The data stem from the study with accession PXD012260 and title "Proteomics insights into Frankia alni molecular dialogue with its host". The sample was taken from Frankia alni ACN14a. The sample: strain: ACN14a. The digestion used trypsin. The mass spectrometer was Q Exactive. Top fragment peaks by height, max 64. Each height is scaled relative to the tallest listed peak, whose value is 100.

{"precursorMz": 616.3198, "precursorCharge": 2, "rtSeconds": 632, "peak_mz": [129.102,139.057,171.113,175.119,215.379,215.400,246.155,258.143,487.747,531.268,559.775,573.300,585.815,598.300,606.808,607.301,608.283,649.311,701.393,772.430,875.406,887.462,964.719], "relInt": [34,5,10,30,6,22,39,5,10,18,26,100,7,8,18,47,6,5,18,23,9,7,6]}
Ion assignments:
171.113 b2
175.119 y1
246.155 y2
258.143 b3
487.747 y9 2+
531.268 y10 2+
559.775 y11 2+
573.300 y5
701.393 y6
772.430 y7
887.462 y8
First choice: LGSSDAKPTEAR (confidence 0.99)
PTMs: none
Formula: C50H86N16O20
Calculated mass: 1230.6204 Da
Matched intensity: 62%
Backbone bonds with an ion: 9 of 11
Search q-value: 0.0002
From protein: Uncharacterized protein (FRAAL2646, Q0RMF9)
Position in protein: 45-56
Precursor neutral mass: 1230.625 Da